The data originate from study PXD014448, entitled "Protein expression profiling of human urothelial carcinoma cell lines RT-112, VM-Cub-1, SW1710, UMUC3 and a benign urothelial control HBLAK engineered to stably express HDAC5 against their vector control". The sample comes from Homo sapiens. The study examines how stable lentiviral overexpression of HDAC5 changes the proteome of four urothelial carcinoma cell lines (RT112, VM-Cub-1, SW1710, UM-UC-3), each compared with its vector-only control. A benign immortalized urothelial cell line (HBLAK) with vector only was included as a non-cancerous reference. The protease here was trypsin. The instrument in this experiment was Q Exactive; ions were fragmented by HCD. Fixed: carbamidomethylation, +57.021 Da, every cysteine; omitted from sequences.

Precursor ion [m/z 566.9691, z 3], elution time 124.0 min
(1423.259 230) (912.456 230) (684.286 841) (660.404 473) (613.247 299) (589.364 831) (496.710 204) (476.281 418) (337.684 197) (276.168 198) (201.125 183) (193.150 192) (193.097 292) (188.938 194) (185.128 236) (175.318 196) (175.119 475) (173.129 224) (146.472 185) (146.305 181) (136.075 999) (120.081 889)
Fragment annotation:
175.12,y1
276.17,y2
476.28,y4
589.36,y5
660.40,y6
613.25,b6
684.29,b7
173.13,internal LS-CO
185.13,internal AL
201.13,internal LS
Peptide: DPEAEAALELALSITR [0.90]
Modifications: none; Calculated monoisotopic mass: 1697.8836 Da; Mass error: +1.1 ppm; Cleavages seen: 7 of 15; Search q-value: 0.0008; Protein match: Valine--tRNA ligase (VARS1, P26640); Location: 1101-1116; Organism: Homo sapiens